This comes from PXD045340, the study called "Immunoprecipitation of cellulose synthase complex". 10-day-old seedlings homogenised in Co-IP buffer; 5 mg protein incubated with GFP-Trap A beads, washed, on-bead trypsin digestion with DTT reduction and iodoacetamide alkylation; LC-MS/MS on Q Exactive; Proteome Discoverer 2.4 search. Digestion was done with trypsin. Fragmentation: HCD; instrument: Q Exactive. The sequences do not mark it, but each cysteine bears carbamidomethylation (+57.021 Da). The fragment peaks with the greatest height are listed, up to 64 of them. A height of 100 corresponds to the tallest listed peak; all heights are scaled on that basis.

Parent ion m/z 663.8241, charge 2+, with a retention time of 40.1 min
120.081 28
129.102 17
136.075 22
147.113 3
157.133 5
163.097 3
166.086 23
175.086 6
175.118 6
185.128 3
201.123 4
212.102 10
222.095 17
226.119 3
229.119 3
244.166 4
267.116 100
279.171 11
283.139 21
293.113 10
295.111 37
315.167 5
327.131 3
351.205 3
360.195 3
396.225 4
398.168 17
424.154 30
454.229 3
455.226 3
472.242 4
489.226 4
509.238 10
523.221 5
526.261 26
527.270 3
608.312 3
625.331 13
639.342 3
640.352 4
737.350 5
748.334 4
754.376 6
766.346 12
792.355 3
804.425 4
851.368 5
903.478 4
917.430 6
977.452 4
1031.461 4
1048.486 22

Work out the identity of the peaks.
166.086  y1 +F
279.171  y2 +I
804.425  y7
295.111  b2 +MY
424.154  b3 +E
523.221  b4 +V
766.346  b6 +KD
977.452  b8 +PN
489.226  b8^2
1048.486  b9 +A
748.334  b6-H2O
1031.461  b9-NH3
267.116  a2
157.133  AI-CO internal
185.128  AI internal
201.123  EV-CO internal
212.102  PN internal
229.119  EV internal
283.139  PNA internal
293.113  YE internal
327.131  DPN internal
396.225  PNAI internal
398.168  DPNA internal
455.226  KDPN internal
472.242  EVKD internal
120.081  imm. F
136.075  imm. Y

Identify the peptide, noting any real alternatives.
MYEVKDPNAIF
Match confidence: 0.99